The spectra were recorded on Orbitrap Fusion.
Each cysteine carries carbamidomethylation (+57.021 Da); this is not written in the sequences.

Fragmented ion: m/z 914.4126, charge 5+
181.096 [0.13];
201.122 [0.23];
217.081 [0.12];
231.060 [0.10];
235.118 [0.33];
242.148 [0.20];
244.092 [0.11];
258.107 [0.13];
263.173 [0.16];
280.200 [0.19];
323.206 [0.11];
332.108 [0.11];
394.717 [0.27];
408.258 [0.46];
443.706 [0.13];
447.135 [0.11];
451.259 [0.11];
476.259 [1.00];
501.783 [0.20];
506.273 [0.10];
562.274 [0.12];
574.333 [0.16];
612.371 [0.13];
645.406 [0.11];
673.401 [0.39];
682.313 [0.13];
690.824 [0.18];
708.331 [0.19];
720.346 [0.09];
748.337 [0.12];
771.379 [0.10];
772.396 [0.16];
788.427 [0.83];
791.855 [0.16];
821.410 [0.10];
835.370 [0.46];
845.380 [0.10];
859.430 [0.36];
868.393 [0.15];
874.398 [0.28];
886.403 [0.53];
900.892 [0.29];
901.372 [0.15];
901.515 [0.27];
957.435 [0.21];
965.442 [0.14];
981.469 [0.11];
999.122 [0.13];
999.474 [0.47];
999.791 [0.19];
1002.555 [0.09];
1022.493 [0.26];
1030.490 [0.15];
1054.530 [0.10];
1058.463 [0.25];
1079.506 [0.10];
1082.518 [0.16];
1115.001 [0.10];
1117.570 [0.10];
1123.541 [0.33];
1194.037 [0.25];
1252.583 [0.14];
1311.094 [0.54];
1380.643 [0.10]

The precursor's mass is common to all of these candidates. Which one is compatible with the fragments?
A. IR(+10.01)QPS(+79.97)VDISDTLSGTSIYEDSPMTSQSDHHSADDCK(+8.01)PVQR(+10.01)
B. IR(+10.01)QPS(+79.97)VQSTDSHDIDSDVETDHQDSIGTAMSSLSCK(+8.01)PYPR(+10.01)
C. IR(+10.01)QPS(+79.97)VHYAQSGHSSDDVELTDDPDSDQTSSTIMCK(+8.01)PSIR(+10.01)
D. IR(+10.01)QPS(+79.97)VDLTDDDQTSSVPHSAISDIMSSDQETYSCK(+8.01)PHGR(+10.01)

Choose D, IR(+10.01)QPS(+79.97)VDLTDDDQTSSVPHSAISDIMSSDQETYSCK(+8.01)PHGR(+10.01). The matched b and y ions number 12 for A, 3 for B, 4 for C and 28 for D.

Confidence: 99%
Fragment assignments: 242.148 [y2], 476.259 [y4], 612.371 [y5], 772.396 [y6], 859.430 [y7], 1022.493 [y8], 1123.541 [y9], 562.274 [y9 2+], 1252.583 [y10], 1380.643 [y11], 690.824 [y11 2+], 748.337 [y12 2+], 791.855 [y13 2+], 835.370 [y14 2+], 900.892 [y15 2+], 957.435 [y16 2+], 1058.463 [y18 2+], 1115.001 [y19 2+], 1194.037 [y21 2+], 1311.094 [y23 2+], 874.398 [y23 3+], 965.442 [y26 3+], 999.122 [y27 3+], 280.200 [b2], 408.258 [b3], 771.379 [b6], 886.403 [b7], 443.706 [b7 2+], 682.313 [y11-NH3 2+], 263.173 [b2-NH3], 574.333 [b5-H3PO4], 673.401 [b6-H3PO4], 788.427 [b7-H3PO4], 868.393 [b7-H2O], 394.717 [b7-H3PO4 2+], 901.515 [b8-H3PO4], 981.469 [b8-H2O], 451.259 [b8-H3PO4 2+], 1002.555 [b9-H3PO4], 1082.518 [b9-H2O], 501.783 [b9-H3PO4 2+], 201.122 [int(IS)], 217.081 [int(TD)], 231.060 [int(DD)], 235.118 [int(PH)], 244.092 [int(DQ)], 258.107 [int(QE)], 332.108 [int(TDD)], 447.135 [int(TDDD)], 506.273 [int(PHSAI)]